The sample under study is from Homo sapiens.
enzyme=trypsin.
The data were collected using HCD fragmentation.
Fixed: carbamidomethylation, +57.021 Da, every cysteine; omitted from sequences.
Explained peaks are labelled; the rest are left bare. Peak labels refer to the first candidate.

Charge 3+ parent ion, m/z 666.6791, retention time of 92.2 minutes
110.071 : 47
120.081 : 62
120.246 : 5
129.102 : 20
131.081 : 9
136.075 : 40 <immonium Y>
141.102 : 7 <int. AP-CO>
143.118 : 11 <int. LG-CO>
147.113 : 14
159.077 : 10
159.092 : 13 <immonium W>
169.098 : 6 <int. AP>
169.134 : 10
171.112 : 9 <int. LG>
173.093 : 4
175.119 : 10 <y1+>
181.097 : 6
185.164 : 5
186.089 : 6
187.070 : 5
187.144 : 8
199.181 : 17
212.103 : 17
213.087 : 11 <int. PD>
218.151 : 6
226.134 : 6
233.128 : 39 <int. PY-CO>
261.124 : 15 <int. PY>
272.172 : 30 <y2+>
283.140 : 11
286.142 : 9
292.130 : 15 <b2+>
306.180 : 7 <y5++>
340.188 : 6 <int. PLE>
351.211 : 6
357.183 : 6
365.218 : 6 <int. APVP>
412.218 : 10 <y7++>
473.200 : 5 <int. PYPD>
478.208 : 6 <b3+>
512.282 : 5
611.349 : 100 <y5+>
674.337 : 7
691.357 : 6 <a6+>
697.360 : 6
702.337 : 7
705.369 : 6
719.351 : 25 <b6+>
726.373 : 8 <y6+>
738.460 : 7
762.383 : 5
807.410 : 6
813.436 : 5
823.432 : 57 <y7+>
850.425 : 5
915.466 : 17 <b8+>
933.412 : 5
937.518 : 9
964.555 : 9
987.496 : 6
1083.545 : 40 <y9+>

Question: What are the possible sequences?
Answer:
1. YQWLGAPVPYPDPLEPR	99%

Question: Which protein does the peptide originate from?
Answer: Osteocalcin (BGLAP, P02818), residues 54 to 70.

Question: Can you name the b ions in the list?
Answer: b2, b3, b6 and b8.